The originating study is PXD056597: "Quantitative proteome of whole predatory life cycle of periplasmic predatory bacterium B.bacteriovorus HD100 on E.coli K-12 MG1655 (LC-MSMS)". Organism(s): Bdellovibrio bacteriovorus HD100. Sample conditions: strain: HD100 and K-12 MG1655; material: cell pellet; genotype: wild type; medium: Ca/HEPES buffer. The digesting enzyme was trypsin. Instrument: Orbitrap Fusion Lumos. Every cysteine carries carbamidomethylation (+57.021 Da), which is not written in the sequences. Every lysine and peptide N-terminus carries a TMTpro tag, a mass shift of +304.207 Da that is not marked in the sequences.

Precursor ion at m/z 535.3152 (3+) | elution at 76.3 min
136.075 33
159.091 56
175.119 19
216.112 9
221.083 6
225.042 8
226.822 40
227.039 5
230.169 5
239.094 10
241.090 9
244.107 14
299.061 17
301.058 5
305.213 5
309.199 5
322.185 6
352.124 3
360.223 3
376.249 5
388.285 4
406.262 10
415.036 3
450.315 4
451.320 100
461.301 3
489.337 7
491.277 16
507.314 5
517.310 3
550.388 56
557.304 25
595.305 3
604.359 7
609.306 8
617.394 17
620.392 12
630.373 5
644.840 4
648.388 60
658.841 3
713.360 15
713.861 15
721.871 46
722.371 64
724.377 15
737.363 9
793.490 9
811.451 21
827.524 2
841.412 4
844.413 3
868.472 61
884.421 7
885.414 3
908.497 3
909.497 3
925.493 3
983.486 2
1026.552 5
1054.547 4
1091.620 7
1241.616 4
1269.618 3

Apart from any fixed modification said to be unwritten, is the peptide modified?
Nope.

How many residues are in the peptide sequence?
8 residues long.

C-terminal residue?
The residue is lysine (K).

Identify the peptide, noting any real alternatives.
TELYGWVK
Estimated confidence: 0.98

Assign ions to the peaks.
mz,ion
451.320,y1
550.388,y2
793.490,y4
406.262,b1
648.388,b3
811.451,b4
868.472,b5
1054.547,b6
360.223,y3-NH3++
630.373,b3-H2O
507.314,a2
620.392,a3
1026.552,a6
216.112,internal-GW-CO
244.107,internal-GW
136.075,Imm-Y
159.091,Imm-W
305.213,cleaved tag